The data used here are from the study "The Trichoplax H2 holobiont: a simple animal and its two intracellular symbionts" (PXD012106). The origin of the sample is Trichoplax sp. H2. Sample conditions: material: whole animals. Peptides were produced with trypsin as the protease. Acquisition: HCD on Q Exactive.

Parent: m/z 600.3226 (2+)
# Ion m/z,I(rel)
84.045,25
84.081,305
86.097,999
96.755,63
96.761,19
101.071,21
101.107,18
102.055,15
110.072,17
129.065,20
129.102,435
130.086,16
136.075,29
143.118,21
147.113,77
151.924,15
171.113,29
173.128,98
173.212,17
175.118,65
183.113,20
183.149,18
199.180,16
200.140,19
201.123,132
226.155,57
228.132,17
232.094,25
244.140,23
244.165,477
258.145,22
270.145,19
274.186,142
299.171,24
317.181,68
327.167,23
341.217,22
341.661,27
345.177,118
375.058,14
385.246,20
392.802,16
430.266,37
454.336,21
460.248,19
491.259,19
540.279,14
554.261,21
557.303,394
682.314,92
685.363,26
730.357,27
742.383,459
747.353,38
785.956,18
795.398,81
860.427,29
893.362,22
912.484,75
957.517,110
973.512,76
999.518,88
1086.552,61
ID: ISSGIGQPGEVR
Reliability: near certain, 99%
PTMs: none
Calculated monoisotopic mass: 1198.6306 Da
Error: +0.0 ppm
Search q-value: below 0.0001
Precursor neutral mass: 1198.631 Da
Annotation: 86.097 [Imm-L/I]; 742.383 [y7]; 557.303 [y5]; 274.186 [y2]; 201.123 [b2]; 345.177 [b4]; 173.128 [a2]; 999.518 [y10]; 912.484 [y9]; 317.181 [a4]; 175.118 [y1]; 1086.552 [y11]; 171.113 [int(GI)]; 685.363 [y6]; 232.094 [int(SSG)]; 84.045 [Imm-E-H2O]; 299.171 [int(IGQ)]; 327.167 [b4-H2O]; 258.145 [int(SGI)]; 143.118 [int(GI-CO)]; 101.071 [Imm-Q]; 183.113 [b2-H2O]; 460.248 [y4]; 270.145 [b3-H2O]; 491.259 [y10-H2O^2+]; 228.132 [int(GIG)]; 102.055 [Imm-E]; 540.279 [y5-NH3]
Probable co-eluting peptide: KVLISDSVDPK [z=2] - 147.113 [y1]; 244.165 [y2]; 454.336 [b4]; 747.353 [y7]; 957.517 [b9]; 973.512 [y9]